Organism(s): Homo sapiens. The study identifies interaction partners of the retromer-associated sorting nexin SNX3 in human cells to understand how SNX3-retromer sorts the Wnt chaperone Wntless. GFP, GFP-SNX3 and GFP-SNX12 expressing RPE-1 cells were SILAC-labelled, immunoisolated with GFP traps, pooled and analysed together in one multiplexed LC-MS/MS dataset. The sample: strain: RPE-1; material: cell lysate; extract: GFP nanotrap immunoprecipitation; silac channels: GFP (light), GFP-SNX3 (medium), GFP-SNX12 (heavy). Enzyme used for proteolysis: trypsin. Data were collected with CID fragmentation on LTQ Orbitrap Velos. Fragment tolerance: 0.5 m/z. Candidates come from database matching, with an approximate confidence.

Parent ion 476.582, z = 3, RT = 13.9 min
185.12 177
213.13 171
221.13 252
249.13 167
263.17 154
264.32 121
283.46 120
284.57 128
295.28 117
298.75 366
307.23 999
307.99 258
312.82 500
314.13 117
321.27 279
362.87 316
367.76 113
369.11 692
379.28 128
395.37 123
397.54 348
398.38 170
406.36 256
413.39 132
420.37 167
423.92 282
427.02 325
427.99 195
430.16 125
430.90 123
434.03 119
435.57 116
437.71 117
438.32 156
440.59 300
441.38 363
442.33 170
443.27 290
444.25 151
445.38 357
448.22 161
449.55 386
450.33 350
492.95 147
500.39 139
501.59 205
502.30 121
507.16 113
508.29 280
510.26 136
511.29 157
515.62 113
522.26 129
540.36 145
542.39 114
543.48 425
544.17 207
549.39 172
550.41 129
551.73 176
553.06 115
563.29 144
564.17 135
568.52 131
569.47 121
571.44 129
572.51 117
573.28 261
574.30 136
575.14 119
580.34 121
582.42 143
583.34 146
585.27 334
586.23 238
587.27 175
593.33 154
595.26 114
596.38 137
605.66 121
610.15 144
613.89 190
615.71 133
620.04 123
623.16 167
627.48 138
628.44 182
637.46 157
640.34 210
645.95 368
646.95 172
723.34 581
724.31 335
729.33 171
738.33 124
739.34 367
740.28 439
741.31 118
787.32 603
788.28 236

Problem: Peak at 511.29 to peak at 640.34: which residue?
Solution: Gap of 129.05 observed, consistent with residue mass 129.04 for glutamate (E).

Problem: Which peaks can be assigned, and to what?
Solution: 511.29 y(4), 640.34 y(5), 787.32 y(6), 549.39 y(9)^2, 645.95 y(11)^2, 445.38 b(4), 542.39 b(5)

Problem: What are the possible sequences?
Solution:
- HGK[+8.0142]NPVM[+15.9949]ELNEK[+8.0142] (confident, 99%)

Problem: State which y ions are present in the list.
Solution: y4, y5, y6, y9 and y11.